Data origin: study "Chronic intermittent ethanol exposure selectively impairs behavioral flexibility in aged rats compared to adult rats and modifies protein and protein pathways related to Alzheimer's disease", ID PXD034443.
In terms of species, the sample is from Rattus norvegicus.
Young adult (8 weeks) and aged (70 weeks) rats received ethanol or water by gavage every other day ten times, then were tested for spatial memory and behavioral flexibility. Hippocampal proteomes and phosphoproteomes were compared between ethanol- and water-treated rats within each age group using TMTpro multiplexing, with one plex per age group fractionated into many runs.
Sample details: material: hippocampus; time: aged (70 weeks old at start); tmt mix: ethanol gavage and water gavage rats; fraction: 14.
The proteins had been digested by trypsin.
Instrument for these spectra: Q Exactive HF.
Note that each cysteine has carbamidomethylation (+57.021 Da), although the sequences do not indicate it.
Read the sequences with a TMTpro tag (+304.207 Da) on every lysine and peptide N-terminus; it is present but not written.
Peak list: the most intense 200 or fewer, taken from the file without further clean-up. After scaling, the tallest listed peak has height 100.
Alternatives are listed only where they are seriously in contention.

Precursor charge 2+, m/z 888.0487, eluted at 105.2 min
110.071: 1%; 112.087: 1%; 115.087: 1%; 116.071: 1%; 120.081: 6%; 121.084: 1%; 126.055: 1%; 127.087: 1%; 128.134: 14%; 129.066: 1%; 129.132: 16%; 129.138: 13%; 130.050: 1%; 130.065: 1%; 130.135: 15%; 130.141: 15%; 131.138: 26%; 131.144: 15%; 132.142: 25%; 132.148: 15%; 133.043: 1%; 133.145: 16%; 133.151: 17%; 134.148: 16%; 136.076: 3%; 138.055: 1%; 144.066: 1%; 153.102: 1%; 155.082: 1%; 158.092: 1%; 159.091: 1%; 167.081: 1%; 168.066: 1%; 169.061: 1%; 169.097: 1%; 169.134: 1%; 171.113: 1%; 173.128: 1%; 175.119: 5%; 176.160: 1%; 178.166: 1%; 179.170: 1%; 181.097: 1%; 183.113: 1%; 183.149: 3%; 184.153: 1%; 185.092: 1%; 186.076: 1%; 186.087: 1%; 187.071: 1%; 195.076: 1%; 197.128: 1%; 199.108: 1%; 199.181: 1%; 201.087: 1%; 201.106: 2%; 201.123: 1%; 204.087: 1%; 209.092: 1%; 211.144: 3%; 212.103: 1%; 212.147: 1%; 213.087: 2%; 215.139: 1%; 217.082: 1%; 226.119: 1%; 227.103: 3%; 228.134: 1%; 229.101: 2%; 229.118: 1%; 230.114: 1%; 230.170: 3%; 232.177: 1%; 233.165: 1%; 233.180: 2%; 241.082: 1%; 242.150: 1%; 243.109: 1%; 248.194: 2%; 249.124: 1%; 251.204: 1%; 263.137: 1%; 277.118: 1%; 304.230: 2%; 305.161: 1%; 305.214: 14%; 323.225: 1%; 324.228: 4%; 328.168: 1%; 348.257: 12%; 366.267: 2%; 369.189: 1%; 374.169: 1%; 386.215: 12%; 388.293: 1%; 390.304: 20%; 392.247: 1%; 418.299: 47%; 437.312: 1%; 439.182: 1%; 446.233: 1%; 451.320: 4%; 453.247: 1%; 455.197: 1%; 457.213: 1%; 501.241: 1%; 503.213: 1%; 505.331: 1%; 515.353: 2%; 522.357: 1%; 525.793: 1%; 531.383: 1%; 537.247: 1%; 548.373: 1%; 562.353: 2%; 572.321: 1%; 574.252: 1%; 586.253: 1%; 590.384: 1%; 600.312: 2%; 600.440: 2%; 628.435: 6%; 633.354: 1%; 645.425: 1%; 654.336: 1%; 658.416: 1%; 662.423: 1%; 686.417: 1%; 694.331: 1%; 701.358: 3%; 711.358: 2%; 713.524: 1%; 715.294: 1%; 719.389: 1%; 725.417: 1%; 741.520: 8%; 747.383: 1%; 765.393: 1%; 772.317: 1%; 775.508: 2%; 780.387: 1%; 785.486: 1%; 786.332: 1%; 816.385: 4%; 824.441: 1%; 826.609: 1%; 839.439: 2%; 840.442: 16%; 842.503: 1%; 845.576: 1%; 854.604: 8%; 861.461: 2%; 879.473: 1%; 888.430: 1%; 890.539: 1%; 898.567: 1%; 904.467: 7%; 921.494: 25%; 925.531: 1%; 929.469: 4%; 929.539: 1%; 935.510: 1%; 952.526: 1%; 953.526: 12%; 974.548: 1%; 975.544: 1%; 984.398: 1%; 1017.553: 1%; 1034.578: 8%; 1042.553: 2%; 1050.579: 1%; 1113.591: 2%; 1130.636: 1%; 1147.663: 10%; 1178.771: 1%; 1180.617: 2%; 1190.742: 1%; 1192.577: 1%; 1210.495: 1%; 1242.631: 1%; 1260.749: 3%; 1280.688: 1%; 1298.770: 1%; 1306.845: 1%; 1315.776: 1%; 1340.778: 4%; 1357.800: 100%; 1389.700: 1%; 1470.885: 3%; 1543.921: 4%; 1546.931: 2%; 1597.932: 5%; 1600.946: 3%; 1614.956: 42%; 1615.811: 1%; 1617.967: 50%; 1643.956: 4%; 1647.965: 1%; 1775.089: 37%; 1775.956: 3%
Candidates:
#1 LPILLPLGGQFFR (99%)
Modified residues: only the fixed ones; Molecular formula: C81[13C]7H140N18[15N]2O18; Theoretical neutral mass: 1774.0830 Da; Precursor error: -0.1 ppm; Backbone bonds with an ion: 10 of 12; Precursor neutral mass: 1774.083 Da; Residues the ladder does not order: G9-Q10
Ions assigned: 112.087 (imm. R-NH3), 120.081 (imm. F), 121.084 (imm. F 13C), 128.134 (reporter), 129.132 (reporter), 129.138 (reporter), 130.135 (reporter), 130.141 (reporter), 131.138 (reporter), 131.144 (reporter), 132.142 (reporter), 132.148 (reporter), 133.145 (reporter), 133.151 (reporter), 134.148 (reporter), 158.092 (y1-NH3), 171.113 (internal LG), 175.119 (y1), 183.149 (internal PI-CO), 184.153 (internal PI-CO 13C), 186.087 (internal GQ), 211.144 (internal PI), 212.147 (internal PI 13C), 228.134 (internal LGG), 243.109 (internal GGQ), 305.161 (y2-NH3), 305.214 (tag ion), 324.228 (internal PIL), 390.304 (a1), 418.299 (b1), 437.312 (internal PILL), 453.247 (internal PLGGQ), 515.353 (b2), 600.312 (internal PLGGQF), 600.440 (a3), 628.435 (b3), 654.336 (y5), 694.331 (y6-NH3), 711.358 (y6), 713.524 (a4), 741.520 (b4), 824.441 (y7), 826.609 (a5), 854.604 (b5), 904.467 (y8-NH3), 921.494 (y8), 1017.553 (y9-NH3), 1034.578 (y9), 1130.636 (y10-NH3), 1147.663 (y10), 1260.749 (y11), 1306.845 (b10), 1340.778 (y12-NH3), 1357.800 (y12), 1775.089 (prec)